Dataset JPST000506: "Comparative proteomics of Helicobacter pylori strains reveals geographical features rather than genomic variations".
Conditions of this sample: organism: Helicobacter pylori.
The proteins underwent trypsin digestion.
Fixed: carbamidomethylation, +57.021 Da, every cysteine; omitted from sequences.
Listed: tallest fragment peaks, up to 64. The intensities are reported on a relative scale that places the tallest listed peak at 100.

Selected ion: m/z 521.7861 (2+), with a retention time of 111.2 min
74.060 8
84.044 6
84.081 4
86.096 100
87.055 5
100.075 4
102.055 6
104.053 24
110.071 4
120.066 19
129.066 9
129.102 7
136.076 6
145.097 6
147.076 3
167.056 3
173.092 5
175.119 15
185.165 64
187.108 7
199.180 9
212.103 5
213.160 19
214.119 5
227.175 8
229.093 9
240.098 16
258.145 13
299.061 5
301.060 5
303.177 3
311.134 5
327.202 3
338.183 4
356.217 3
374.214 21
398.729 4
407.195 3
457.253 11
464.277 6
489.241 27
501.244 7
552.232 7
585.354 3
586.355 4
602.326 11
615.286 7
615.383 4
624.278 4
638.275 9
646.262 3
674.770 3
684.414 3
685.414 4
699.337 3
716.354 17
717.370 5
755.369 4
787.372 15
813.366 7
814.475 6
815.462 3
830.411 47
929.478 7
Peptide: IVNNIDAQR (prob. 0.99)
Modifications: none | Calculated monoisotopic mass: 1041.5567 Da | Mass error: +0.9 ppm | Cleavages seen: 8 of 8 | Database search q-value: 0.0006 | Observed mass: 1041.558 Da | Order taken from the database: none
Matched peaks: 84.044 = imm(Q-NH3); 86.096 = imm(L/I); 87.055 = imm(N); 175.119 = y1; 185.165 = a2; 213.160 = b2; 214.119 = internal VN; 229.093 = internal NN; 303.177 = y2; 327.202 = b3; 374.214 = y3; 407.195 = y7-NH3++; 489.241 = y4; 602.326 = y5; 699.337 = y6-NH3; 830.411 = y7; 929.478 = y8